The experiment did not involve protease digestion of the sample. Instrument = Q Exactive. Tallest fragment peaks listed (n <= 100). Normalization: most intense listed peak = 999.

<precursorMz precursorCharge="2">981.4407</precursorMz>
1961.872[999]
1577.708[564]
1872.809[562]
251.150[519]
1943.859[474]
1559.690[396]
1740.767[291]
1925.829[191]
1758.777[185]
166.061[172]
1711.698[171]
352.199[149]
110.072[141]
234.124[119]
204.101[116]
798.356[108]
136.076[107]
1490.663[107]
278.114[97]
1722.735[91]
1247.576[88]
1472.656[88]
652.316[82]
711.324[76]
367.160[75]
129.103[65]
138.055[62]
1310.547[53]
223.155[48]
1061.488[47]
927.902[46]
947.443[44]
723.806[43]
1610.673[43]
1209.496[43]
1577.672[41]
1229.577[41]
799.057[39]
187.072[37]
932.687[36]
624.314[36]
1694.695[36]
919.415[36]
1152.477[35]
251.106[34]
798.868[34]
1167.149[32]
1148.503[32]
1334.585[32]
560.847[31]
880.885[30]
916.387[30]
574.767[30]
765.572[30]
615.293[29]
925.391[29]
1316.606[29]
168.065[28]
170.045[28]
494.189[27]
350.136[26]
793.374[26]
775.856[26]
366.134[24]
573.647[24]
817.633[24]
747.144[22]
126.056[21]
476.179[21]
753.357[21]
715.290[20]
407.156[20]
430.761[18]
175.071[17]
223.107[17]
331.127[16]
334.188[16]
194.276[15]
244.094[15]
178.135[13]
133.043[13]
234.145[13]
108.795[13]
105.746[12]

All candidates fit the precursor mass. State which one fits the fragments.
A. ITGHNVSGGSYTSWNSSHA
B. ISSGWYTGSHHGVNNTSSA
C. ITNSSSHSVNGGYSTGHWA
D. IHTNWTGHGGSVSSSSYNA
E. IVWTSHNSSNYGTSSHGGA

Candidate D.

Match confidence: firm
Fragment matches: {"204.101": "y2", "367.160": "y3", "715.290": "y7", "1152.477": "y12", "1209.496": "y13", "1310.547": "y14", "1610.673": "y16", "1711.698": "y17", "251.150": "b2", "352.199": "b3", "652.316": "b5", "753.357": "b6", "947.443": "b8", "1061.488": "b10", "1148.503": "b11", "574.767": "b11++", "1247.576": "b12", "711.324": "b14++", "798.356": "b16++", "1758.777": "b17", "1872.809": "b18", "187.072": "y2-NH3", "350.136": "y3-NH3", "1694.695": "y17-NH3", "916.387": "y18-NH3++", "334.188": "b3-H2O", "793.374": "b7-NH3", "1229.577": "b12-H2O", "615.293": "b12-H2O++", "1316.606": "b13-H2O", "1490.663": "b15-H2O", "1577.708": "b16-H2O", "1740.767": "b17-H2O", "927.902": "b18-H2O++", "223.155": "a2", "1961.872": "parent", "175.071": "internal-SS", "278.114": "internal-YN", "110.072": "imm(H)", "136.076": "imm(Y)"}